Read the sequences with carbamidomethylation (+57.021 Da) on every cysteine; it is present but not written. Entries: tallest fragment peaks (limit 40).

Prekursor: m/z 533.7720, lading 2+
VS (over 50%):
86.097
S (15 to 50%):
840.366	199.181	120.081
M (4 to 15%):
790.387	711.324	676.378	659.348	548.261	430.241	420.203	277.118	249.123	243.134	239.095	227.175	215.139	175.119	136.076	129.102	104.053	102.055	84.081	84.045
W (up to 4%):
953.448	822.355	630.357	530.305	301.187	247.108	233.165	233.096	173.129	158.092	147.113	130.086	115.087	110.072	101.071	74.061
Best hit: LLEYQNMR
Confidence in the match: secure
Next best: none in contention
Modifications: none | Chemical formula: C46H75N13O14S | Precursor mass error: +1.6 ppm | Backbone bonds with an ion: 6 of 7 | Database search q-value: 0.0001 | Neutral mass: 1065.529 Da | Stretches of unproven order: N6-M7
Explained peaks: 84.045 is Imm-E-18; 86.097 is Imm-L/I; 101.071 is Imm-Q; 102.055 is Imm-E; 104.053 is Imm-M; 136.076 is Imm-Y; 158.092 is y_1-17; 175.119 is y_1; 199.181 is a_2; 215.139 is int. LE-28; 227.175 is b_2; 243.134 is int. LE; 420.203 is y_3; 548.261 is y_4; 711.324 is y_5; 822.355 is y_6-18; 840.366 is y_6; 953.448 is y_7

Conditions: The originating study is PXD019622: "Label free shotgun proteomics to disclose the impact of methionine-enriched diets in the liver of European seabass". The sample analysed here came from Dicentrarchus labrax. Sample details: material: liver; time: 85 days of feeding. enzyme=trypsin. Spectrometer: Q Exactive.